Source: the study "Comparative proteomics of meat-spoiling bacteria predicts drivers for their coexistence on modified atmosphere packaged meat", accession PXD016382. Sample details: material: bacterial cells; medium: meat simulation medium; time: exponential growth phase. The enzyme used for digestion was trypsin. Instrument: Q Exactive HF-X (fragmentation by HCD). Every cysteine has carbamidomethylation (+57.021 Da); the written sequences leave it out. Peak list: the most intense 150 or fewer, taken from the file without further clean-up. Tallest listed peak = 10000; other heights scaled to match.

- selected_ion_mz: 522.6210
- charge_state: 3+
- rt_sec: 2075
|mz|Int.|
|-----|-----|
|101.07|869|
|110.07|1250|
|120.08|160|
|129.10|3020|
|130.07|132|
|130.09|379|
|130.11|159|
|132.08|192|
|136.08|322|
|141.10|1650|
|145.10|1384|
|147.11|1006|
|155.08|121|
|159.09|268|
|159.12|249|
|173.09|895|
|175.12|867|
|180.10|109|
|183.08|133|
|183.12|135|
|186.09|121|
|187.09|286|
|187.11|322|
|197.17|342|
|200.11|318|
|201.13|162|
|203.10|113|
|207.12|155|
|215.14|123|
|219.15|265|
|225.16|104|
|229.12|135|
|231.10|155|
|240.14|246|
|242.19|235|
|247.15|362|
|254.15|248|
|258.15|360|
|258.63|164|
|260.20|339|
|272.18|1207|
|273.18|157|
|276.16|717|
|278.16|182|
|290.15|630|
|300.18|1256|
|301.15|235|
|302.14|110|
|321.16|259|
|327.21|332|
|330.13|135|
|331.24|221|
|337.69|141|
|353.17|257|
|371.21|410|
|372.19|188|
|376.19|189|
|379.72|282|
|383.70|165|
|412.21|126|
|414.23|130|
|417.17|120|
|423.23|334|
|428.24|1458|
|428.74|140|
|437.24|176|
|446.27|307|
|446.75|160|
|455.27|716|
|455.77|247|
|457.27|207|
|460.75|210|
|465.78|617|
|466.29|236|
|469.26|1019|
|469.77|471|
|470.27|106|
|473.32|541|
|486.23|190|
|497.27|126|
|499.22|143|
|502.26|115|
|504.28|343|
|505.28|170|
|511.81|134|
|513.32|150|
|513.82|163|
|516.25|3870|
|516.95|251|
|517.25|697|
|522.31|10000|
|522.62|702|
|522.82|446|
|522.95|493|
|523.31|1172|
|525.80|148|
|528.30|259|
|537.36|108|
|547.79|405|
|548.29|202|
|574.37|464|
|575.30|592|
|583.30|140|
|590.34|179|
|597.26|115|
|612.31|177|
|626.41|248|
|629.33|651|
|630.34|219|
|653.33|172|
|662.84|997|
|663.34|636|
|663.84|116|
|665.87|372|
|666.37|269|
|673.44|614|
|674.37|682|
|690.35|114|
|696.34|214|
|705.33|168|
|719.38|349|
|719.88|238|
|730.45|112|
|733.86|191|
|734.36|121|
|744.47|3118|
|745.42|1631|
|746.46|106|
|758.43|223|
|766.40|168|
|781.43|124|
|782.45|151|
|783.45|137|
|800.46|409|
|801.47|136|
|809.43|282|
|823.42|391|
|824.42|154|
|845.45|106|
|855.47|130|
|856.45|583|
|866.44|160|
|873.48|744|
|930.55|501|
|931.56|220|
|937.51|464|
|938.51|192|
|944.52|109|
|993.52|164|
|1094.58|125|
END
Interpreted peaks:
  175.12 y1
  290.15 y2
  516.25 y4
  258.63 y4(2+)
  629.33 y5
  766.40 y6
  383.70 y6(2+)
  823.42 y7
  412.21 y7(2+)
  993.52 y9
  497.27 y9(2+)
  1094.58 y10
  547.79 y10(2+)
  612.31 y11(2+)
  662.84 y12(2+)
  719.38 y13(2+)
  242.19 b2
  800.46 b8
  469.26 b9(2+)
  499.22 y4-17
  225.16 b2-17
  782.45 b8-18
  460.75 b9-17(2+)
  516.95 precursor-17(3+)
  522.62 precursor(3+)
  110.07 imm. H
  469.77 b9(2+)+i
  470.27 b9(2+)+2i
  517.25 y4+i
  522.95 precursor(3+)+i
  548.29 y10(2+)+i
  630.34 y5+i
  663.34 y12(2+)+i
  663.84 y12(2+)+2i
  719.88 y13(2+)+i
  783.45 b8-18+i
  801.47 b8+i
  824.42 y7+i
Suggested sequence: KITETGLGHIPEDR
Confidence in the match: high
Modifications: none | Chemical formula: C67H112N20O23 | Theoretical neutral mass: 1564.8209 Da | Mass error: +12.9 ppm | Share of listed intensity explained: 25% | Bonds covered: 11 of 13 | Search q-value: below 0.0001 | Residues whose order the peaks leave open: G6-L7, P11-E12
Apparently also in the isolation window: IWAVTPTKK (2+), giving y1 147.11, b2 300.18, b3 371.21, y4 473.32, y5 574.37, y6 673.44, y7 744.47, y8 930.55